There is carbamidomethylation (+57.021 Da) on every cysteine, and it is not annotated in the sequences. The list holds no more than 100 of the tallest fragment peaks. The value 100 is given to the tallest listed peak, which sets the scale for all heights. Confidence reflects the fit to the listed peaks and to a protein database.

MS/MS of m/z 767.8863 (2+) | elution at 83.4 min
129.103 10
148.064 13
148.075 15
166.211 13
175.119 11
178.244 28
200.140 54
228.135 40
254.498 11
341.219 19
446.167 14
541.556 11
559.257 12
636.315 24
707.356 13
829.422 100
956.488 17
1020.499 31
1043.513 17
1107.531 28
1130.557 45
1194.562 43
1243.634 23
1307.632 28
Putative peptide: NILSSGGGAAAGSM(+15.99)LGR
Confidence: 99%
Molecular formula: C61H107N21O23S
Bond coverage: 9 of 16
From protein: TPM domain-containing protein (CELE_F15B9.10, A5Z2T9)
Protein positions: 291-307
Precursor neutral mass: 1533.758 Da
Order not shown by the fragments: N1-I2, G6-A10, M14-G16
Matched peaks:
175.119 → y_1
636.315 → y_6
707.356 → y_7
1020.499 → y_12
1107.531 → y_13
1194.562 → y_14
1307.632 → y_15
228.135 → b_2
341.219 → b_3
956.488 → b_12
1043.513 → b_13
1130.557 → y_14-CH4SO
200.140 → a_2

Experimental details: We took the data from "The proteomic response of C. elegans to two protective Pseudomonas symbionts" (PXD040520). The sample material stems from Caenorhabditis elegans. The sample: material: whole body; genotype: wild type; treatment: Pseudomonas lurida MYb11; time: 12 h post L4 (young adult); medium: peptone-free medium plates. Proteolytic enzyme: trypsin. Setup: Orbitrap Fusion Lumos, HCD.